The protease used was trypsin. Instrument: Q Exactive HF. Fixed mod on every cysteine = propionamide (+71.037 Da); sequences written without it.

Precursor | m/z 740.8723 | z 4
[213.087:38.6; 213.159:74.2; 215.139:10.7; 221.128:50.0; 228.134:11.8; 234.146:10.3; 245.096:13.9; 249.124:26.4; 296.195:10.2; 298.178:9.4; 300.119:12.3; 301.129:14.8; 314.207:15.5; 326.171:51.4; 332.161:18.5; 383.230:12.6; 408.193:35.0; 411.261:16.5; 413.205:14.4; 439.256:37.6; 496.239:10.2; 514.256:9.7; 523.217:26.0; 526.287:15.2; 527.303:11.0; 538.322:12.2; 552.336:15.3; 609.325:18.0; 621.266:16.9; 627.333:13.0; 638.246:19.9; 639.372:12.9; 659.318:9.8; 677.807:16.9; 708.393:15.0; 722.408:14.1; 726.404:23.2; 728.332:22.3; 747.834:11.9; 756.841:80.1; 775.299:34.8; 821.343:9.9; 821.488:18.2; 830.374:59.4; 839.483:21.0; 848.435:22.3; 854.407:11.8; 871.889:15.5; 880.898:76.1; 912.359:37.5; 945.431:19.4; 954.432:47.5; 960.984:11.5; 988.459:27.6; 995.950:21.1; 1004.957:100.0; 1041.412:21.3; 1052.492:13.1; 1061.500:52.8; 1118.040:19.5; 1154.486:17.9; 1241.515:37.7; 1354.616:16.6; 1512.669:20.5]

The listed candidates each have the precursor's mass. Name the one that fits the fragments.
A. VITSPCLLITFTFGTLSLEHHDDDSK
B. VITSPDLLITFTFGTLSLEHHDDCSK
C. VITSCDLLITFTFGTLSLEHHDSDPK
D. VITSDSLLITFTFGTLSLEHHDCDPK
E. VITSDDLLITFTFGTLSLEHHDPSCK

B, VITSPDLLITFTFGTLSLEHHDDCSK. Count the b and y ions that match: 3 for A, 25 for B, 2 for C, 2 for D and 5 for E.

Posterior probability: 99%
Annotated peaks:
ion	m/z
int. PD	213.087
b2+	213.159
int. IT	215.139
int. TF-CO	221.128
y2+	234.146
int. TF	249.124
b3-H2O+	296.195
int. SPD	300.119
b3+	314.207
int. PDL	326.171
b4-H2O+	383.230
y3+	408.193
int. SPDL	413.205
int. PDLL	439.256
y4+	523.217
int. PDLLI	552.336
y10++	621.266
y5+	638.246
y11++	677.807
b7-H2O+	708.393
b7+	726.404
y12++	728.332
y13-H2O++	747.834
y13++	756.841
y6+	775.299
y14++	830.374
b8+	839.483
y15-H2O++	871.889
y15++	880.898
y7+	912.359
y16-H2O++	945.431
y16++	954.432
y17-H2O++	995.950
y17++	1004.957
y8+	1041.412
y18-H2O++	1052.492
y18++	1061.500
y19++	1118.040
y9+	1154.486
y10+	1241.515
y11+	1354.616
y13+	1512.669